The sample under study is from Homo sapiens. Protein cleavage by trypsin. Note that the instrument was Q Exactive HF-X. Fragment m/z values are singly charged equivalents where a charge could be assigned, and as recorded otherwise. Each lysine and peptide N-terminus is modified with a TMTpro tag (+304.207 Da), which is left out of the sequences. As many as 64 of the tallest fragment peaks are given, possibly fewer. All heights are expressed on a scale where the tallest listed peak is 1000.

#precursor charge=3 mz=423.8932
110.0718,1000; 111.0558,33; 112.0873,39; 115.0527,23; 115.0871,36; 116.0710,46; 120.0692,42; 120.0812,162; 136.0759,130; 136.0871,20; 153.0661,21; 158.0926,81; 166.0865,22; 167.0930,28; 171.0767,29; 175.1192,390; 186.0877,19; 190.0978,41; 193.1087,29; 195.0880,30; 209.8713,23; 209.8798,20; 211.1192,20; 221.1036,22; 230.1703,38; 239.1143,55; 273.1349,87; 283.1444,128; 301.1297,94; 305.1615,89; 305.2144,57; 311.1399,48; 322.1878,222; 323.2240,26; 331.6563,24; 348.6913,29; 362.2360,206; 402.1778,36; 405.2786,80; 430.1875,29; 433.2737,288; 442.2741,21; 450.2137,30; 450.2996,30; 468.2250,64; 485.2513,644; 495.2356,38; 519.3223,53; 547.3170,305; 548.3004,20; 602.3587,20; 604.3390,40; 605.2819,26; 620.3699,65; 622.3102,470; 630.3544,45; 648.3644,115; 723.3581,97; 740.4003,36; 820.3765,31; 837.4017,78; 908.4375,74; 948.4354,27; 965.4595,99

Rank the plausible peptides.
GANTHYFR
Assignment confidence: 99%
Could also be: n/a

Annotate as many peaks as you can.
imm H = 110.07, imm R-NH3 = 112.09, imm F = 120.08, imm Y = 136.08, y1-NH3 = 158.09, y1 = 175.12, int. AN = 186.09, int. TH-CO = 211.12, int. TH-H2O = 221.10, int. TH = 239.11, int. HY-CO = 273.13, int. YF-CO = 283.14, int. HY = 301.13, y2-NH3 = 305.16, whole tag = 305.21, int. YF = 311.14, y2 = 322.19, b1 = 362.24, int. THY = 402.18, a2 = 405.28, b2 = 433.27, y3-NH3 = 468.23, y3 = 485.25, a3 = 519.32, b3 = 547.32, y4-NH3 = 605.28, a4 = 620.37, y4 = 622.31, b4-H2O = 630.35, b4 = 648.36, y5 = 723.36, y6-NH3 = 820.38, y6 = 837.40, y7 = 908.44

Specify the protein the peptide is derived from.
Ubiquitin-like modifier-activating enzyme 7 (UBA7, P41226), residues 197 to 204.

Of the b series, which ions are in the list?
b1, b2, b3 and b4.